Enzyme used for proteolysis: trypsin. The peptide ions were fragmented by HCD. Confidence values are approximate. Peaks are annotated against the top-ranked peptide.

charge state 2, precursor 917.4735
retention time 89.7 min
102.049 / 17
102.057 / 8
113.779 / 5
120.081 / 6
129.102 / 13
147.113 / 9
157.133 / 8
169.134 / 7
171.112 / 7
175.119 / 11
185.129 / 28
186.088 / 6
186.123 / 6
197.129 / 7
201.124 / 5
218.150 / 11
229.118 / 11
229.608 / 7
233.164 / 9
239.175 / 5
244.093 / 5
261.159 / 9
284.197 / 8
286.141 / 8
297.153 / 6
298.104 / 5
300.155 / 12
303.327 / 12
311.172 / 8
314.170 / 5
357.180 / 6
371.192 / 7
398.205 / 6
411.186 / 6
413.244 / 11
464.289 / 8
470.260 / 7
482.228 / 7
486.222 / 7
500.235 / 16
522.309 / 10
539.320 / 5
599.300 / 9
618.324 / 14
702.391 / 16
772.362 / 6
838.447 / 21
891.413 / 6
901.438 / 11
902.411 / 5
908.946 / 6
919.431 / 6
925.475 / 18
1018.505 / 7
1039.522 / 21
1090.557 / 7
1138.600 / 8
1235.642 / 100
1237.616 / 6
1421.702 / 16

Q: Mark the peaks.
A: 147.113: y1 | 218.150: y2 | 464.289: y4 | 838.447: y7 | 925.475: y8 | 1039.522: y9 | 1138.600: y10 | 1235.642: y11 | 618.324: y11^2 | 1421.702: y13 | 185.129: b2 | 284.197: b3 | 413.244: b4 | 470.260: b5 | 599.300: b6 | 129.102: y1-H2O | 201.124: y2-NH3 | 157.133: a2 | 908.946: prec-NH3^2 | 169.134: internal PV-CO | 171.112: internal AV | 197.129: internal PV | 229.118: internal VE | 286.141: internal VEG | 300.155: internal AVE | 311.172: internal PVN | 357.180: internal AVEG | 398.205: internal PVNS | 120.081: immonium F

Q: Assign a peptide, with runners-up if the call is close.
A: LAVEGEPVNSPNYFVAK
Confidence: almost certain

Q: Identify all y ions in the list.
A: y1, y2, y4, y7, y8, y9, y10, y11 and y13.

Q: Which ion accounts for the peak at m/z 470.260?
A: Peak m/z 470.260 -> b5: the first 5 residues (LAVEG), charge 1+.

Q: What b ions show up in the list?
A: b2, b3, b4, b5 and b6.